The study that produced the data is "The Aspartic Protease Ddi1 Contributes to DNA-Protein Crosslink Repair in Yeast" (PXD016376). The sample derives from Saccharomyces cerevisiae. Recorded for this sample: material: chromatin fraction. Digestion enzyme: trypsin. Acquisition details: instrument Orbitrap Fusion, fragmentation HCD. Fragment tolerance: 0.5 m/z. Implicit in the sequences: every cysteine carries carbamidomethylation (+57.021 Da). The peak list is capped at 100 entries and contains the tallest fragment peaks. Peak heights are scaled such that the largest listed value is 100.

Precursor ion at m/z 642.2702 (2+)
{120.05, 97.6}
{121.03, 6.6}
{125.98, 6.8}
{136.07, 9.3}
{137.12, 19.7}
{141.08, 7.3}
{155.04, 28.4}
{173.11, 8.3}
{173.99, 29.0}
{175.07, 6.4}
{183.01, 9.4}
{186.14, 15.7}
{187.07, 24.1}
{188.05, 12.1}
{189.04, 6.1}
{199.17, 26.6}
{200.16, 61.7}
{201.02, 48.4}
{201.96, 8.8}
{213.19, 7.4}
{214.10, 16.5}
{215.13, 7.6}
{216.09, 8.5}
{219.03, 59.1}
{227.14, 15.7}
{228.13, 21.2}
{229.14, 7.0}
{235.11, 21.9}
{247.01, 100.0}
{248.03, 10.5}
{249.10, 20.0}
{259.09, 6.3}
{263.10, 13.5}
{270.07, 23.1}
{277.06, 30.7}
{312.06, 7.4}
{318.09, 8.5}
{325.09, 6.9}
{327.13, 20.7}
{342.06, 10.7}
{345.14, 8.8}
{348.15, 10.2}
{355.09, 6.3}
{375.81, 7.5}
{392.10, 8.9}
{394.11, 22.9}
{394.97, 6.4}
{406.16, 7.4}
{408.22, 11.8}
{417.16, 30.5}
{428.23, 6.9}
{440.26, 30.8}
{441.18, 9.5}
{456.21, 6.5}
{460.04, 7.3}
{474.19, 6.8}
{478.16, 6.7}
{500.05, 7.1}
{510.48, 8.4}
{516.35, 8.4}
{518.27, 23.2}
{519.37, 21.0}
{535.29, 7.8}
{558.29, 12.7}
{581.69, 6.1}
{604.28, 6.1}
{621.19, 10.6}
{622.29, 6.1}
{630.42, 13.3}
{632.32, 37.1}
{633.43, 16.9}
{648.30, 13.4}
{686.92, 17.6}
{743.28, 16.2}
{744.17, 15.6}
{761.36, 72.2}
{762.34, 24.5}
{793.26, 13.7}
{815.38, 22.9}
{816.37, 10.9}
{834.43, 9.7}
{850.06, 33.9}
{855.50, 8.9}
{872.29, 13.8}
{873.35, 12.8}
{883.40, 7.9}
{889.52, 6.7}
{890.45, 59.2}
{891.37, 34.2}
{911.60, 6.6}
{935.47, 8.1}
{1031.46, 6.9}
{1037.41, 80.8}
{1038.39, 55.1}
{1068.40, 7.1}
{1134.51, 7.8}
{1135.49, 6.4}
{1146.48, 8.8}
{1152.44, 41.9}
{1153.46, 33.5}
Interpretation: MDFEENTFDK(+8.01) [0.99]
Chemical formula: C49[13C]6H78N10[15N]2O21S
Source protein: Sterol 24-C-methyltransferase ERG6 (ERG6, P25087)
Protein's organism: Saccharomyces cerevisiae
Precursor neutral mass: 1282.526 Da
Order not shown by the fragments: none
Peaks accounted for: 120.05: imm F, 137.12: y1-H2O+, 155.04: y1+, 219.03: a2+, 247.01: b2+, 270.07: y2+, 394.11: b3+, 394.97: b3+ M+1, 417.16: y3+, 518.27: y4+, 632.32: y5+, 743.28: y6-H2O+, 761.36: y6+, 762.34: y6+ M+1, 872.29: y7-H2O+, 890.45: y7+, 891.37: y7+ M+1, 1037.41: y8+, 1038.39: y8+ M+1, 1134.51: y9-H2O+, 1152.44: y9+, 1153.46: y9+ M+1